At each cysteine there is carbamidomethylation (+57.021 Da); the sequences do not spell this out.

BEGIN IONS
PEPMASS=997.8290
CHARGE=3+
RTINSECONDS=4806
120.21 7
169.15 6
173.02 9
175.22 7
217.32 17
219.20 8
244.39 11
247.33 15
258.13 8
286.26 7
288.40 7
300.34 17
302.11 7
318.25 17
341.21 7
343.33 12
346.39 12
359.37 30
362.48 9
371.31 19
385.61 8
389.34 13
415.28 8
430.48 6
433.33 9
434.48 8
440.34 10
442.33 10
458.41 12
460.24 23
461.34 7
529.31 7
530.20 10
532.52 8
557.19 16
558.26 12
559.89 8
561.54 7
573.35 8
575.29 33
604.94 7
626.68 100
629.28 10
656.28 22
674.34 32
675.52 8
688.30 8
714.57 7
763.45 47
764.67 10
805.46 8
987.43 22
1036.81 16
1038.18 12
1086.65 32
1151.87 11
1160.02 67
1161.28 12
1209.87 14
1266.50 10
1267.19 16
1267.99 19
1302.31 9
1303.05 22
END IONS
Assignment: TDTAADVFVVFTDNETFAGQVHPAVALR (0.99)
PTMs: none; Calculated monoisotopic mass: 2990.4774 Da; Bonds covered: 17 of 27; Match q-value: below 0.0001; Source protein: RNA-binding protein Ro60 (RO60, O08848); Neutral mass: 2990.465 Da
Assigned peaks: 626.68 [y6], 1160.02 [y21++], 763.45 [y7], 575.29 [b6], 674.34 [b7], 359.37 [y3], 460.24 [b5], 656.28 [b7-H2O], 987.43 [y18++], 371.31 [b4-H2O], 1267.99 [b24++], 318.25 [b3], 300.34 [b3-H2O], 217.32 [b2], 557.19 [b6-H2O], 1036.81 [y19++], 389.34 [b4], 458.41 [y4], 442.33 [b5-H2O], 440.34 [y4-H2O], 1302.31 [y24++], 559.89 [y11++], 805.46 [y15++], 675.52 [b7 iso1], 175.22 [y1], 461.34 [b5 iso1], 341.21 [y3-H2O], 288.40 [y2], 120.21 [Imm-F], 529.31 [y5]

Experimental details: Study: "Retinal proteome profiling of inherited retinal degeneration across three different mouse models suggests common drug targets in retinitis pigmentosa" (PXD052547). This sample is of Mus musculus origin. Sample details: material: retina; genotype: RhoP23H/WT heterozygous; health: retinitis pigmentosa model (autosomal dominant). Digestion: trypsin. MS2 spectra: HCD, acquired on Orbitrap Fusion Lumos. Fragment masses are of low resolution, good to about 0.5 m/z.